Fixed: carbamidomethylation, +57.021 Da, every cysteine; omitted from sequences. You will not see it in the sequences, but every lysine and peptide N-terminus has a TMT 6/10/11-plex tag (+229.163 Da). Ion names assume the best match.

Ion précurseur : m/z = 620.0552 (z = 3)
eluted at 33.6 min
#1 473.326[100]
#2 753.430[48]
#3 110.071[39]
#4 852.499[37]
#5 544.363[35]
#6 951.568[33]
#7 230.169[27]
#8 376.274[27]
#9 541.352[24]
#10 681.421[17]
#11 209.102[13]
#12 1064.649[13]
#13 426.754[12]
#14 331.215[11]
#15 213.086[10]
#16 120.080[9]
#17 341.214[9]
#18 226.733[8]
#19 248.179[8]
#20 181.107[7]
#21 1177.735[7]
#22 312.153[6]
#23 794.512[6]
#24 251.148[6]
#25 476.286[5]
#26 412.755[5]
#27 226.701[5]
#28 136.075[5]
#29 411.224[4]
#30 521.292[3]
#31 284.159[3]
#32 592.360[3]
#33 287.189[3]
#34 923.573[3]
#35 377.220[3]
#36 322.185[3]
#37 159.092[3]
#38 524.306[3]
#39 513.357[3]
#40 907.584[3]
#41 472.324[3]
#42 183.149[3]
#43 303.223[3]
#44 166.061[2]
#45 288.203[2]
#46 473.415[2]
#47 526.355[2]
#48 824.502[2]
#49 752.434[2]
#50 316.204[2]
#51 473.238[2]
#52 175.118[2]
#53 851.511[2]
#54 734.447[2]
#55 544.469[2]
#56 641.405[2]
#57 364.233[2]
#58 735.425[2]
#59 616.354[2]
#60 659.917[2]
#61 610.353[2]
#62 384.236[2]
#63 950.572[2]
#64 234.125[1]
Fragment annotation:
y1 376.274
y2 473.326
y3 544.363
y4 681.421
y4++ 341.214
y5 794.512
y6 907.584
b1 331.215
b3 541.352
b5 753.430
b6 852.499
b7 951.568
b8 1064.649
b9 1177.735
y3-H2O 526.355
b5-H2O 735.425
a1 303.223
a3 513.357
a6 824.502
a7 923.573
HA-CO internal 181.107
HA internal 209.102
PD internal 213.086
IH internal 251.148
PDV internal 312.153
IHA internal 322.185
IIH internal 364.233
PDVV internal 411.224
PDVVI internal 524.306
immonium H 110.071
intact tag 230.169
Suggested sequence: TPLPDVVIIHAPK [0.99]
Elemental formula: C82[13C]8H150N18[15N]2O21
Precursor error: -3.0 ppm
Explained intensity: 82%
Cleavages seen: 10 of 12
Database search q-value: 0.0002
Protein: Small ribosomal subunit protein uS3z (RPS3A, Q9SIP7)
Organism: Arabidopsis thaliana
Residues the ladder does not order: P2-L3, P4-D5

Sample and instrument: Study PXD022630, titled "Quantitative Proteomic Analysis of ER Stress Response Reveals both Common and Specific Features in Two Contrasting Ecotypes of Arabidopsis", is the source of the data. The material is from Arabidopsis thaliana. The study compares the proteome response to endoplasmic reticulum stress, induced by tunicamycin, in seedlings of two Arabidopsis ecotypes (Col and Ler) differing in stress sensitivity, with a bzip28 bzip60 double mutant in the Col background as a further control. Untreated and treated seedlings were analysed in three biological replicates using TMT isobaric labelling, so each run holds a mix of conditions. Sample details: material: whole seedlings. The peptides result from digestion with trypsin. Recorded with HCD fragmentation (instrument: Q Exactive).